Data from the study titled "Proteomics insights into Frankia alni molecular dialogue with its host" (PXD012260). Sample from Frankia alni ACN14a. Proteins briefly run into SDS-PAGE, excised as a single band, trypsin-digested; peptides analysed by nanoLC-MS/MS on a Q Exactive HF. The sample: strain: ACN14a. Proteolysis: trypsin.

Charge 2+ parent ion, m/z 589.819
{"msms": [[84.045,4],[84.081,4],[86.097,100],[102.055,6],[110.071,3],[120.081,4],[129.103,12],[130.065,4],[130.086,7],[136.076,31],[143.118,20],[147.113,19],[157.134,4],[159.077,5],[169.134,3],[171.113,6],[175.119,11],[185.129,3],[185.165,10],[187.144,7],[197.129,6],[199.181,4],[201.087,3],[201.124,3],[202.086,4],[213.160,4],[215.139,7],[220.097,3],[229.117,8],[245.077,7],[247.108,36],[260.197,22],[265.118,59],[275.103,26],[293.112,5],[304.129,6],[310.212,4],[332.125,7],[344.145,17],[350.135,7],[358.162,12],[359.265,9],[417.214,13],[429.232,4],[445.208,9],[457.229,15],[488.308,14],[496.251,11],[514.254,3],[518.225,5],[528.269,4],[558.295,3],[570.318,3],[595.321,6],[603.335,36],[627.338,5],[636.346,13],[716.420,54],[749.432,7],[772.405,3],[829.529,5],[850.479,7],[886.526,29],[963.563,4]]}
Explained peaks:
y1: 147.113
y2: 260.197
y3: 359.265
y4: 488.308
y5: 603.335
y6: 716.420
y8: 886.526
b2: 293.112
b3: 350.135
y1-H2O: 129.103
y1-NH3: 130.086
b2-H2O: 275.103
b3-H2O: 332.125
b4-H2O: 445.208
b5-H2O: 558.295
a1: 102.055
a2: 265.118
internal-GL-CO: 143.118
internal-GL: 171.113
internal-VI-CO: 185.165
internal-ID-CO: 201.124
internal-VI: 213.160
internal-ID: 229.117
internal-DE: 245.077
internal-DEV: 344.145
internal-IDE: 358.162
internal-IDEV: 457.229
immonium E-H2O: 84.045
immonium K-NH3: 84.081
immonium L/I: 86.097
immonium Y: 136.076
Peptide: EYGLIDEVIK, probability 99%
Chemical formula: C54H87N11O18
Share of listed intensity explained: 73%
Protein match: ATP-dependent Clp protease proteolytic subunit (clpP, Q0RPH2)
Protein's organism: Frankia alni
Measured neutral mass: 1177.623 Da